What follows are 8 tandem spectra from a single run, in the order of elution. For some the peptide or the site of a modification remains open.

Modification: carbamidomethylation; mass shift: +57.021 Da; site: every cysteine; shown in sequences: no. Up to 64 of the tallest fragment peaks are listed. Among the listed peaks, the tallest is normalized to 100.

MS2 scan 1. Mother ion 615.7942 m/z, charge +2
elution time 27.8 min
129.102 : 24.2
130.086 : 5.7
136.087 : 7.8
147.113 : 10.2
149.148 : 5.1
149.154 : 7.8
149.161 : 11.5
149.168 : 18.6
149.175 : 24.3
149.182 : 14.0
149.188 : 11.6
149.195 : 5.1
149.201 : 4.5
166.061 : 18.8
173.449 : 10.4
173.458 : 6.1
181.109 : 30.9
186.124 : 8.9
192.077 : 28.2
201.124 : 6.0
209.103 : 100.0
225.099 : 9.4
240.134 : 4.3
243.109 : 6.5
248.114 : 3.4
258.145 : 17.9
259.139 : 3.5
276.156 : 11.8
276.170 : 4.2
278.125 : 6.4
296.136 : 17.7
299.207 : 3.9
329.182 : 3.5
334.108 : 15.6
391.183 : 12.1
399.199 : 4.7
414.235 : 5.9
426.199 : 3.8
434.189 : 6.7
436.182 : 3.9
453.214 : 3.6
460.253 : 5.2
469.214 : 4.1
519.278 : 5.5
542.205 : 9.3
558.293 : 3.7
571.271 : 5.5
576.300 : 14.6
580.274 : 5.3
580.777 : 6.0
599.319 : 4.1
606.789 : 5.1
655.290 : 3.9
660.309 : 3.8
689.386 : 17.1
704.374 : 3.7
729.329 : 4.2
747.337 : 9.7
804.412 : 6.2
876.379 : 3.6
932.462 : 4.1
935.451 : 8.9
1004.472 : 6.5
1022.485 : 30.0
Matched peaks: 209.103 b2; 181.109 a2; 1022.485 y9; 129.102 y1-H2O; 258.145 y2-H2O; 296.136 b3; 689.386 y6; 334.108 internal SMD; 576.300 y5; 391.183 y3; 276.156 y2; 147.113 y1; 225.099 internal HS; 542.205 b5; 935.451 y8; 186.124 internal GK; 1004.472 y9-H2O; 278.125 b3-H2O; 804.412 y7; 580.777 y10^2+ isotope; 414.235 internal DIGK; 130.086 y1-NH3; 519.278 y4; 571.271 y10-H2O^2+; 580.274 y10^2+; 606.789 parent-H2O^2+; 469.214 b9-H2O^2+; 655.290 b6; 299.207 internal IGK; 558.293 y5-H2O
Peptide call: AHSMDIGKDEK
ID confidence: 0.99
Modified residues: none
Formula: C50H83N15O19S

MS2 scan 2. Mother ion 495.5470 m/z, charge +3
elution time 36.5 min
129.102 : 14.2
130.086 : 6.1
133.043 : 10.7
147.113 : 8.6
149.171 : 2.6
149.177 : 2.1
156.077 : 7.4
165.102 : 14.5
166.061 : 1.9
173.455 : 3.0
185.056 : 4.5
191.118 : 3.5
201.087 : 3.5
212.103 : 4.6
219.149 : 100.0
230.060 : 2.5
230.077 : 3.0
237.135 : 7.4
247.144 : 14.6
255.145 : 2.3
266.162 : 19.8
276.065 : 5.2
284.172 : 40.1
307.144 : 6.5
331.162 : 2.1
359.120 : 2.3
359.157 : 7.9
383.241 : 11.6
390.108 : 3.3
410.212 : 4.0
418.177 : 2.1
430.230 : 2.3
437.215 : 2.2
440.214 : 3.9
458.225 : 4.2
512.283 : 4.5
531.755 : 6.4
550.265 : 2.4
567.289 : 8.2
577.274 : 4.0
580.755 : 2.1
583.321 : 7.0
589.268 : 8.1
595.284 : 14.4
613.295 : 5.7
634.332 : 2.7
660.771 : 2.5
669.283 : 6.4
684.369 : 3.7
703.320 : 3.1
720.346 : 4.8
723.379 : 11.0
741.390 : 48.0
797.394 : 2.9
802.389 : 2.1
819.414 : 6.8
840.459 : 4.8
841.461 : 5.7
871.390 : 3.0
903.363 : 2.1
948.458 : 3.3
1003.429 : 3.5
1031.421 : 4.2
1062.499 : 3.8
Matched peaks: 129.102 y1-H2O; 133.043 C(cam) immonium; 147.113 y1; 589.268 y9^2+; 819.414 y6; 307.144 y2; 531.755 y8^2+; 669.283 y10^2+; 130.086 y1-NH3; 720.346 y5; 410.212 y6^2+; 1062.499 y8; 948.458 y7; 703.320 y5-NH3; 418.177 y3-NH3; 580.755 y9-NH3^2+; 802.389 y6-NH3
Peptide call: FCDNEVREQCK
ID confidence: 0.99
Modified residues: only the fixed ones
Formula: C59H93N19O22S2
Likely also present: FVGTAEVHK/2 at m/z 494.27, with 247.144 b2; 284.172 y2; 383.241 y3; 512.283 y4; 583.321 y5; 684.369 y6; 741.390 y7; 840.459 y8

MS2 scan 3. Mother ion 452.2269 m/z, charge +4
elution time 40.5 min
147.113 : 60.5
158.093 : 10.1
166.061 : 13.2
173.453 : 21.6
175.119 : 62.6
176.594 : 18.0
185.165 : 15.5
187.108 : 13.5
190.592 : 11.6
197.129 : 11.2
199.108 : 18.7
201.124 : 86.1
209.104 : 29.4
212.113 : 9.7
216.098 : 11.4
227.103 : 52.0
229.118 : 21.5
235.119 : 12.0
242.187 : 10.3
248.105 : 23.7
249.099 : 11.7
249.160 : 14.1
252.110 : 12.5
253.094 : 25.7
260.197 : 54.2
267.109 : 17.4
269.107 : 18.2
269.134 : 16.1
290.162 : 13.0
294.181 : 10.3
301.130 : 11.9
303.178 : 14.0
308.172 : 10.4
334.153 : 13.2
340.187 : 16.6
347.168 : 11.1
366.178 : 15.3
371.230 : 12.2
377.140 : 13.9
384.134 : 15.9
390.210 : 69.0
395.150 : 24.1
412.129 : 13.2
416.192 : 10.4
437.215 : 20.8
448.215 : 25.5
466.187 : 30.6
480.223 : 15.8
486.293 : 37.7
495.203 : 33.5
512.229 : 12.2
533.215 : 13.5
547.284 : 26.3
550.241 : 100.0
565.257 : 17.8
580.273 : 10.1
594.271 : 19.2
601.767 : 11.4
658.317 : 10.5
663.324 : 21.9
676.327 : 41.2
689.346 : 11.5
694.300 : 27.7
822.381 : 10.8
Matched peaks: 147.113 y1; 260.197 y2; 486.293 y4; 495.203 b4-NH3; 248.105 b4-NH3^2+; 594.271 b5-NH3; 340.187 internal PEL; 384.134 internal MHD; 480.223 b8-NH3^2+; 366.178 y9^3+; 371.230 y3-H2O; 512.229 b4; 190.592 b3-NH3^2+; 601.767 b10-NH3^2+; 822.381 b7-NH3; 242.187 y2-H2O
Peptide call: KMHDVVEHNETPELK
ID confidence: 0.90
Modified residues: none
Formula: C77H124N22O26S
Likely also present: CPHAVELCSQR/3 at m/z 452.88, with 175.119 y1; 303.178 y2; 390.210 y3; 395.150 b3; 466.187 b4; 550.241 y4; 565.257 b5; 663.324 y5; 694.300 b6

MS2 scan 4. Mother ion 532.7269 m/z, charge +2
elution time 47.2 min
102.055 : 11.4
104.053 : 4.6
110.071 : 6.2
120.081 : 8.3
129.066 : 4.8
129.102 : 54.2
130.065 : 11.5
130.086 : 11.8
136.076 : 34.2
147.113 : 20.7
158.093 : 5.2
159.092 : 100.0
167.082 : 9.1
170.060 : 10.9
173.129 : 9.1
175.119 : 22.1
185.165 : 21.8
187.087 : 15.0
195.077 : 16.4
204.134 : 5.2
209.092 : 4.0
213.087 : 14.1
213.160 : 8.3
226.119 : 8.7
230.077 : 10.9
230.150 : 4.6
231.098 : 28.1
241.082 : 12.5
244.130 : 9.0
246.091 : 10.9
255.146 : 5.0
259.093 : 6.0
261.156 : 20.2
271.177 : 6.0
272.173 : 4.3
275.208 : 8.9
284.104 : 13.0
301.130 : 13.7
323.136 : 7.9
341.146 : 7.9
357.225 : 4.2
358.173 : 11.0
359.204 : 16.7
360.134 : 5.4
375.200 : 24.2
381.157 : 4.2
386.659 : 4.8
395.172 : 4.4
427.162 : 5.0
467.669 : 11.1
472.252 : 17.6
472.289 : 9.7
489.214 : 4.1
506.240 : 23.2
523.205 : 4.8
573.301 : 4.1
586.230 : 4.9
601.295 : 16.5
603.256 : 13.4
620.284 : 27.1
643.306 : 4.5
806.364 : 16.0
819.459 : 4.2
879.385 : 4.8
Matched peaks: 159.092 W immonium; 129.102 y1-H2O; 231.098 a2; 620.284 y5; 375.200 y3; 506.240 y4; 147.113 y1; 261.156 y2; 806.364 y6; 301.130 internal WN; 603.256 y5-NH3; 241.082 b2-H2O; 130.086 y1-NH3; 102.055 a1; 358.173 y3-NH3; 246.091 internal NM; 244.130 y2-NH3; 259.093 b2; 360.134 internal NMN; 427.162 b3-H2O; 104.053 M immonium; 395.172 y6-NH3^2+; 489.214 y4-NH3
Peptide call: EEWNMNNK
ID confidence: 0.99
Modified residues: none
Formula: C44H65N13O16S

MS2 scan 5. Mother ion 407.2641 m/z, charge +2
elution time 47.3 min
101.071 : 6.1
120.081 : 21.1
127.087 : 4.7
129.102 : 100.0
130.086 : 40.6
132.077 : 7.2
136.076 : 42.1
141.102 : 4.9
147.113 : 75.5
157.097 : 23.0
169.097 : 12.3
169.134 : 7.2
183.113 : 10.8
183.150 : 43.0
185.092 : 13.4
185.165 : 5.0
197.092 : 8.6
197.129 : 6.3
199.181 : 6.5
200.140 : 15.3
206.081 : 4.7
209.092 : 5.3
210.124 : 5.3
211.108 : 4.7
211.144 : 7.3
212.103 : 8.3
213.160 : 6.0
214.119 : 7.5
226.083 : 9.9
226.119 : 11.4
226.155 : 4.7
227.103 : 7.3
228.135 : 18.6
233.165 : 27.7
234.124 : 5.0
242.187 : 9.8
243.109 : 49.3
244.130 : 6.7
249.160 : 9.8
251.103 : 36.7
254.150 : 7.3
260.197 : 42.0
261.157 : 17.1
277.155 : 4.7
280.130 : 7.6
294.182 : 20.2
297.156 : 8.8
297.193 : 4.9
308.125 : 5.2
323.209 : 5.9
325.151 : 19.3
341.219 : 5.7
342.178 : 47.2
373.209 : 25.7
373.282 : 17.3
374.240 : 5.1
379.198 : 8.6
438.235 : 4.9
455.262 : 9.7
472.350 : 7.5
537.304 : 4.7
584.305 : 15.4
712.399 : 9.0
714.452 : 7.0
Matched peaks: 129.102 y1-H2O; 147.113 y1; 342.178 b3; 260.197 y2; 130.086 y1-NH3; 325.151 b3-NH3; 228.135 b2; 200.140 a2; 242.187 y2-H2O; 455.262 b4; 472.350 y4; 341.219 internal INL; 210.124 b2-H2O; 438.235 b4-NH3; 211.108 b2-NH3; 537.304 b5-NH3
Peptide call: NINLVLK
ID confidence: 0.45
Competing matches: VNQVILK - 0.30; none of these - 0.25

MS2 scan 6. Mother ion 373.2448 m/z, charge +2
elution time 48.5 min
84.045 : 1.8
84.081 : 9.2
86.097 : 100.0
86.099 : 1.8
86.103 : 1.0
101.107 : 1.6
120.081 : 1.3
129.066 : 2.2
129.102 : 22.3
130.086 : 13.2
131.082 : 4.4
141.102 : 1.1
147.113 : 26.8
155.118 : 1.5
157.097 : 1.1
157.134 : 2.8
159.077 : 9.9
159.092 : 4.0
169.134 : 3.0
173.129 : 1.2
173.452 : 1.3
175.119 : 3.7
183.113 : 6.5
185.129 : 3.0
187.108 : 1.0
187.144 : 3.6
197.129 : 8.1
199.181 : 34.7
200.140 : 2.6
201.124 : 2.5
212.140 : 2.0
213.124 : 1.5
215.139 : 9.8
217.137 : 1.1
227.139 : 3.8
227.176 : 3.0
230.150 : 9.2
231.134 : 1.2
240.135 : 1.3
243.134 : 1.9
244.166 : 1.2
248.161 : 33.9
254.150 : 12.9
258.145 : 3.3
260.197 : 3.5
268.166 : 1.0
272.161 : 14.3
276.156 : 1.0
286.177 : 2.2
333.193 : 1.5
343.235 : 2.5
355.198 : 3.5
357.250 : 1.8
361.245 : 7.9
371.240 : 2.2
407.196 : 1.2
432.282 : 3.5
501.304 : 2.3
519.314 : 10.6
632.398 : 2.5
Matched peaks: 86.097 L/I immonium; 199.181 a2; 248.161 y2; 147.113 y1; 129.102 y1-H2O; 272.161 internal ISA; 130.086 y1-NH3; 254.150 internal ISA-H2O; 519.314 y5; 159.077 internal SA; 215.139 internal LT; 230.150 y2-H2O; 84.081 K-NH3 immonium; 197.129 internal LT-H2O; 361.245 y3; 183.113 internal IS-H2O; 131.082 internal SA-CO; 187.144 internal LT-CO; 432.282 y4; 185.129 internal AL; 227.176 b2; 157.134 internal AL-CO; 201.124 internal IS; 343.235 y3-H2O; 632.398 y6; 501.304 y5-H2O; 286.177 internal ALT; 101.107 K immonium; 173.129 internal IS-CO; 231.134 y2-NH3; 268.166 internal ALT-H2O
Peptide call: IISALTK
ID confidence: 0.99
Modified residues: none
Formula: C34H64N8O10

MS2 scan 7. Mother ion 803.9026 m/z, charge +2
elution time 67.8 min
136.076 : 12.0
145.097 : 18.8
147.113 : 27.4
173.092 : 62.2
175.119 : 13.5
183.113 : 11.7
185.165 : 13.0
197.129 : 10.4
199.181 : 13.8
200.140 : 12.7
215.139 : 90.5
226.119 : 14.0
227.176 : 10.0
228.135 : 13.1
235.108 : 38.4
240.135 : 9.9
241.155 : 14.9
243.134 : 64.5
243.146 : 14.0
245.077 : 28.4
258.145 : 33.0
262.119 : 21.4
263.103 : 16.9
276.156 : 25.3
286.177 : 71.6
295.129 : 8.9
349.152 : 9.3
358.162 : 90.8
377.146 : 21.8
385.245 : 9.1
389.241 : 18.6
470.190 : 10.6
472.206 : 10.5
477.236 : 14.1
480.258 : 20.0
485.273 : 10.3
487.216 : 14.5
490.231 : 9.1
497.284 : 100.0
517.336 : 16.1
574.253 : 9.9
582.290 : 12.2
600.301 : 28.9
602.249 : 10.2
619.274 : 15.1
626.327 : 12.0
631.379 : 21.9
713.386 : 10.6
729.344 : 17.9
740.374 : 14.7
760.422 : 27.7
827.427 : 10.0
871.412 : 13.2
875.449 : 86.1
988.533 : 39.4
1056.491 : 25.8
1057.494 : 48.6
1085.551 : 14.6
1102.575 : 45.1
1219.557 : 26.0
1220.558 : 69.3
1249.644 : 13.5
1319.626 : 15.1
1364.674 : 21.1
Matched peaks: 358.162 b3; 215.139 a2; 875.449 y7; 243.134 b2; 1102.575 y9; 988.533 y8; 235.108 internal DF-CO; 258.145 y2-H2O; 245.077 internal ED; 760.422 y6; 147.113 y1; 276.156 y2; 631.379 y5; 377.146 internal DFN; 262.119 internal FN; 1364.674 y11; 389.241 y3; 263.103 internal DF; 517.336 y4; 619.274 b5; 1085.551 y9-NH3; 487.216 b4-H2O; 243.146 internal NK; 1249.644 y10; 228.135 internal NI; 200.140 internal NI-CO; 472.206 internal NIDE; 485.273 internal ENKI; 602.249 b5-NH3; 490.231 internal DFNI
Peptide call: LEDFNIDENKIEK
ID confidence: 0.99
Modified residues: none
Formula: C70H111N17O26

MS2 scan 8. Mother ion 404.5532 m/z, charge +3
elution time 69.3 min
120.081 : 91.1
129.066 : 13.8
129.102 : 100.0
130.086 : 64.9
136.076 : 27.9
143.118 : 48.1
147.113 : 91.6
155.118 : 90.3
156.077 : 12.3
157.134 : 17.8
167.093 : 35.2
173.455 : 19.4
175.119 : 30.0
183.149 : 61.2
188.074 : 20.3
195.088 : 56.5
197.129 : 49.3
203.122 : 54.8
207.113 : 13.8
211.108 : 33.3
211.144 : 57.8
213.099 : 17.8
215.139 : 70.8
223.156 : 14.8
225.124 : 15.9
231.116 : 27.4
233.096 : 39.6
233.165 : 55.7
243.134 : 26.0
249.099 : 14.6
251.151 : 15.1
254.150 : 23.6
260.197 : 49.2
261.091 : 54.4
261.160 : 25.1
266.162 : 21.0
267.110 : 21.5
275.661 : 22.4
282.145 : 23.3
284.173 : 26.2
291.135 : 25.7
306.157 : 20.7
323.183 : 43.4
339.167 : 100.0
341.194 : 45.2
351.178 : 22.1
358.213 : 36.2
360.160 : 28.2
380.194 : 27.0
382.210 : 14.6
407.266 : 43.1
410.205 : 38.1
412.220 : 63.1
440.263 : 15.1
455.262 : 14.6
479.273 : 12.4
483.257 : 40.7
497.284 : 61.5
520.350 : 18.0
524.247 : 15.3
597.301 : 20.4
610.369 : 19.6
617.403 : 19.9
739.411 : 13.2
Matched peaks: 129.102 y1-H2O; 147.113 y1; 130.086 y1-NH3; 497.284 y5; 203.122 a2; 341.194 y3; 323.183 y3-H2O; 360.160 b3; 231.116 b2; 284.173 y2; 266.162 y2-H2O; 610.369 y6; 440.263 y4; 739.411 y7
Peptide call: VMEIEIGVGHK
ID confidence: 0.99
Modified residues: none
Formula: C53H90N14O16S

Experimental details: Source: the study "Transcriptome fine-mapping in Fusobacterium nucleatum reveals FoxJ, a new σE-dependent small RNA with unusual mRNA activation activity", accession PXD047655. Organism of origin: Fusobacterium nucleatum subsp. nucleatum ATCC 23726. Sample details: strain: ATCC 23726; material: cells; genome: NZ_CP028109.1. Protein cleavage by trypsin. Which instrument and fragmentation? Orbitrap Fusion and HCD.